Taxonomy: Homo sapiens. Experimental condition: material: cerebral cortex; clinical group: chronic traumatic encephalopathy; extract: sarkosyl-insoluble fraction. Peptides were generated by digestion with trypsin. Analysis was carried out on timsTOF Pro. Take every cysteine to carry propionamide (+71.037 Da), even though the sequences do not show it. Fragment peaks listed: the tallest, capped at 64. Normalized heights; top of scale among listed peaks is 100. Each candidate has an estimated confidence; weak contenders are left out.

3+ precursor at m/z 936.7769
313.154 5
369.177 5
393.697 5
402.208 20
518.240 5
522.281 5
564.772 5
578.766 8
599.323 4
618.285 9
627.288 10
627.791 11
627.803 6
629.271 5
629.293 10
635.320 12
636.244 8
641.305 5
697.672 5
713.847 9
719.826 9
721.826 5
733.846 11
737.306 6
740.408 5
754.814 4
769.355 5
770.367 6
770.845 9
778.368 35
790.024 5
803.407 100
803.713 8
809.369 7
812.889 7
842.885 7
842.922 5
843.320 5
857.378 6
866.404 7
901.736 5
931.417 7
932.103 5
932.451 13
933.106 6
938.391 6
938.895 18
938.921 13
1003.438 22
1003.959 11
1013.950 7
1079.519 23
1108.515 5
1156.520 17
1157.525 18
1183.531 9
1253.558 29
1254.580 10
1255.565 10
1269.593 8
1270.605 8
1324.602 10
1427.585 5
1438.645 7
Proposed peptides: {"AYHEQLS[+27.9949]VAEITNACFEPANQM[+15.9949]VK": 0.30}
Measured neutral mass: 2807.309 Da
Ion assignments: y7-NH3++ = 393.697; y7++ = 402.208; b10++ = 578.766; y5-NH3 = 618.285; y10++ = 627.288; y10++ M+1 = 627.791; b5 = 629.271; y5 = 635.320; y12++ = 719.826; b13-H2O++ = 733.846; b14-H2O++ = 769.355; b14++ = 778.368; y7 = 803.407; b7 = 857.378; y8 = 932.451; b16++ = 938.921; b17++ = 1003.438; y9 = 1079.519; b10 = 1156.520; b10 M+1 = 1157.525; y10 = 1253.558; b11 = 1269.593; b11 M+1 = 1270.605; y11 = 1324.602; y12 = 1438.645